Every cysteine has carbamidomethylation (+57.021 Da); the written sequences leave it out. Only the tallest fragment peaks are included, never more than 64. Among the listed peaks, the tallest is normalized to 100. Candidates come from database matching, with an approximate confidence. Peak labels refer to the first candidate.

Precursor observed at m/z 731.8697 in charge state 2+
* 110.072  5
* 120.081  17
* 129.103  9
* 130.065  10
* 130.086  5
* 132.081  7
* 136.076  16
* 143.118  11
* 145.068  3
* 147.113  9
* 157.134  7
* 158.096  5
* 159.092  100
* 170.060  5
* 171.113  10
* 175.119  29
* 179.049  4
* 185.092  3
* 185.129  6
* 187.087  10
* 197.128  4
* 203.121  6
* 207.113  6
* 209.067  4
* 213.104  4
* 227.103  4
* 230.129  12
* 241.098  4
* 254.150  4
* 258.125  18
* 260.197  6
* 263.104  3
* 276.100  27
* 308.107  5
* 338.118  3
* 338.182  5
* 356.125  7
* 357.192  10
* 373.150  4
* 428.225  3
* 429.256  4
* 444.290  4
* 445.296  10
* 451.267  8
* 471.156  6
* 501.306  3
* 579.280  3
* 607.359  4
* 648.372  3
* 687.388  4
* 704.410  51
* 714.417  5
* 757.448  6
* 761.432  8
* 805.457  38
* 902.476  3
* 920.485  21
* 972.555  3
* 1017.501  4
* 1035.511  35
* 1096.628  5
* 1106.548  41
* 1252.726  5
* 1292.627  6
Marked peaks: 175.12 = y1 +R, 338.18 = y2 +Y, 451.27 = y3 +L, 607.36 = y5 +GV, 704.41 = y6 +P, 805.46 = y7 +T, 920.49 = y8 +D, 1035.51 = y9 +D, 1106.55 = y10 +A, 1292.63 = y11 +W, 171.11 = b2 +VA, 357.19 = b3 +W, 428.23 = b4 +A, 687.39 = y6-NH3, 902.48 = y8-H2O, 1017.50 = y9-H2O, 143.12 = a2, 230.13 = int. AW-CO, 254.15 = int. PGV, 258.13 = int. AW, 373.15 = int. WAD, 136.08 = immonium Y, 159.09 = immonium W
Matches:
1. VAWADDTPGVLYR	99%
Mods: none | Precursor mass error: -0.3 ppm | Share of listed intensity explained: 63% | Bonds covered: 10 of 12 | Neutral mass: 1461.725 Da | Residues the ladder does not order: V1-A2, G9-V10

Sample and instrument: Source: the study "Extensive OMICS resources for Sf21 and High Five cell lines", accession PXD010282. Organisms in this study: Spodoptera frugiperda and Trichoplusia ni. The digest was prepared with trypsin. Fragment peaks have been charge-reduced to 1+ wherever their charge could be determined.